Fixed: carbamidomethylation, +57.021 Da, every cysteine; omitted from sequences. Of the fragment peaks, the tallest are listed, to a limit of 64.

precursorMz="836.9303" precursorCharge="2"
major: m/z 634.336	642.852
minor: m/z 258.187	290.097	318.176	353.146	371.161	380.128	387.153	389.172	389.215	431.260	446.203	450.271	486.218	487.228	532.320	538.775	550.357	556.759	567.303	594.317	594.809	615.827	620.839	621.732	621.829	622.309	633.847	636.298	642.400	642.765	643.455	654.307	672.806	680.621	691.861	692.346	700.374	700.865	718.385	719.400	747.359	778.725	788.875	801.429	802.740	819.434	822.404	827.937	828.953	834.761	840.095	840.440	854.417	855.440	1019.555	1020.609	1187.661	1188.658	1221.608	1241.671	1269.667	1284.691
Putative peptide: VSSDPPATVTWTLNGK
Match confidence: very strong, 99%
Modified residues: none
Chemical formula: C74H117N19O25
Calculated mass: 1671.8468 Da
Cleavages seen: 8 of 15
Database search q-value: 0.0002
Neutral mass: 1671.846 Da
Matched peaks: SSD internal = 290.10; y(3) = 318.18; b(4)-H2O = 371.16; SSDP internal = 387.15; b(4) = 389.17; y(4) = 431.26; b(5) = 486.22; y(11)++ = 594.32; y(12)-H2O++ = 633.85; y(12)-NH3++ = 634.34; b(7)-H2O = 636.30; y(12)++ = 642.85; b(7) = 654.31; y(13)-NH3++ = 691.86; y(13)++ = 700.37; y(6) = 718.39; y(7)-H2O = 801.43; y(7) = 819.43; precursor-H2O++ = 827.94; b(9) = 854.42; y(9) = 1019.56; y(12) = 1284.69

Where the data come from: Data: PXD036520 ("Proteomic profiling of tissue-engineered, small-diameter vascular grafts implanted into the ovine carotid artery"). The origin of the sample is Ovis aries. The peptides result from digestion with trypsin. The instrument used was timsTOF Pro.